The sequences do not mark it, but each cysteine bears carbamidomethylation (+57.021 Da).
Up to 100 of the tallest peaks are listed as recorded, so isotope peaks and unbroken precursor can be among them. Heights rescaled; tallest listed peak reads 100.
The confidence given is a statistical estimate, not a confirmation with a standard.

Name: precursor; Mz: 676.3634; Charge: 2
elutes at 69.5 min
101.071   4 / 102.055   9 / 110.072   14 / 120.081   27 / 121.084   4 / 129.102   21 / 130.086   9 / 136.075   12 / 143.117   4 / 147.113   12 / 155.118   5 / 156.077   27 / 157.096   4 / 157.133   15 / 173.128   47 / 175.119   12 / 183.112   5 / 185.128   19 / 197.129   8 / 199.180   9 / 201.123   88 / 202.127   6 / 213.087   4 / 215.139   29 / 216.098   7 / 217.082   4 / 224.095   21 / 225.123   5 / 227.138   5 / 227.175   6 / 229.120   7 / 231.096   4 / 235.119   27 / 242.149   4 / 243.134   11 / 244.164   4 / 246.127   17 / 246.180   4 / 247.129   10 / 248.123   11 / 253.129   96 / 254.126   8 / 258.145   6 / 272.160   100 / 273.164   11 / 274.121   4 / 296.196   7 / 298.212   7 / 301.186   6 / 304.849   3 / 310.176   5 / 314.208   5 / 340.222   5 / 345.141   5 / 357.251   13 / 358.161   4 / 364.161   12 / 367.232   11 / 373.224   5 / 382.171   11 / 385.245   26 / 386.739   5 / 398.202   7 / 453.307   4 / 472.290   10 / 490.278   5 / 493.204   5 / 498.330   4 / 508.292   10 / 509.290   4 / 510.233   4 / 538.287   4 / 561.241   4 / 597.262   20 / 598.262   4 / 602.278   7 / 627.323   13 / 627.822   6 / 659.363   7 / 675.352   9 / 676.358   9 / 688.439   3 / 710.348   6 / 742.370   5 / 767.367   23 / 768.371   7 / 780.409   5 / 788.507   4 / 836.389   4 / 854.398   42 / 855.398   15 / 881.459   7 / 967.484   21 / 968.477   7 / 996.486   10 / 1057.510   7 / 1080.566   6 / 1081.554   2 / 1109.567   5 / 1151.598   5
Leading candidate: SLALLSGLSQEPH 0.99
Calculated mass: 1350.7143 Da
Explained intensity: 63%
Bond coverage: 11 of 12
Neutral mass: 1350.712 Da
Residues whose order the peaks leave open: S1-L2
Peaks accounted for:
m/z 272.16: b_3
m/z 253.13: y_2
m/z 201.12: b_2
m/z 173.13: a_2
m/z 854.40: y_8
m/z 156.08: y_1
m/z 235.12: y_2-H2O
m/z 385.25: b_4
m/z 767.37: y_7
m/z 967.48: y_9
m/z 597.26: y_5
m/z 185.13: LA internal
m/z 157.13: LA-CO internal
m/z 855.40: y_8+i
m/z 110.07: H immonium
m/z 357.25: a_4
m/z 364.16: y_3-H2O
m/z 273.16: b_3+i
m/z 382.17: y_3
m/z 367.23: b_4-H2O
m/z 199.18: LL-CO internal
m/z 102.06: E immonium
m/z 768.37: y_7+i
m/z 298.21: LAL internal
m/z 216.10: SQ internal
m/z 296.20: LLS-H2O internal
m/z 258.15: LSG internal
m/z 202.13: b_2+i
m/z 710.35: y_6
m/z 1080.57: y_10
m/z 227.18: LL internal
m/z 493.20: y_4-NH3
m/z 1151.60: y_11
m/z 345.14: SQE internal
m/z 314.21: LLS internal
m/z 183.11: b_2-H2O
m/z 101.07: Q immonium
m/z 598.26: y_5+i
m/z 836.39: y_8-H2O
m/z 244.16: a_3
m/z 510.23: y_4
m/z 498.33: b_5

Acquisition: The analysed material came from Homo sapiens. Conditions of this sample: material: liver tissue; method: LC-MS/MS, Q Exactive HF. The fragments were produced by HCD.